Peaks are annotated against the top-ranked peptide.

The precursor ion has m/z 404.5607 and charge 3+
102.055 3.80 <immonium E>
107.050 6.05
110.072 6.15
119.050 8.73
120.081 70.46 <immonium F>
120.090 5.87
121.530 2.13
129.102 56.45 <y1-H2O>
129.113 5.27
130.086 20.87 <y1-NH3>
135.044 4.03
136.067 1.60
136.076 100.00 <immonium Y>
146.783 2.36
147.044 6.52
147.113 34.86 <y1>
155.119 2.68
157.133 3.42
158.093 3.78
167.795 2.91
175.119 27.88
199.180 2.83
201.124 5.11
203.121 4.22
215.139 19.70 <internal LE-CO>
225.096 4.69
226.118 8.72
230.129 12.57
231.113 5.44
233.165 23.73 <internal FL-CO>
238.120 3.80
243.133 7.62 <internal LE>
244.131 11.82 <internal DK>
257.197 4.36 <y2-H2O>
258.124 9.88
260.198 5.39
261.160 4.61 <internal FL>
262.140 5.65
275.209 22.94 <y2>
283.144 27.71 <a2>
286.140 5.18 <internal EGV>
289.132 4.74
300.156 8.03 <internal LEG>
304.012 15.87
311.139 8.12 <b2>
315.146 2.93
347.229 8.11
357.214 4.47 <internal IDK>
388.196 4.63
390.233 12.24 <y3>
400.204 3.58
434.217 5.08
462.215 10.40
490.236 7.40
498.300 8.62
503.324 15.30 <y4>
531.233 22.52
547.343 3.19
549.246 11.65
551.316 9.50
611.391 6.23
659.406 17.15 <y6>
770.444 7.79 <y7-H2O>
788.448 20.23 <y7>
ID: YFLEGVIDKK [confident, 99%]
PTMs: none | Calculated mass: 1210.6598 Da | Precursor mass error: +0.4 ppm | Bond coverage: 7 of 9 | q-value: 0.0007 | Neutral mass: 1210.660 Da

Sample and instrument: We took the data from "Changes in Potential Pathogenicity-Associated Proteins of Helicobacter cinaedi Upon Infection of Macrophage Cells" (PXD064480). This one is from Helicobacter cinaedi CCUG 18818 = ATCC BAA-847. Bacterial cells lysed in SDS/urea, reduced with DTT, alkylated with iodoacetamide, trypsin digested, StageTip desalted; nanoLC on 50 cm C18 column, Q Exactive HF-X DDA top-15 HCD; Mascot and X! Tandem search. Recorded for this sample: strain: ATCC BAA-847. The digestion used trypsin.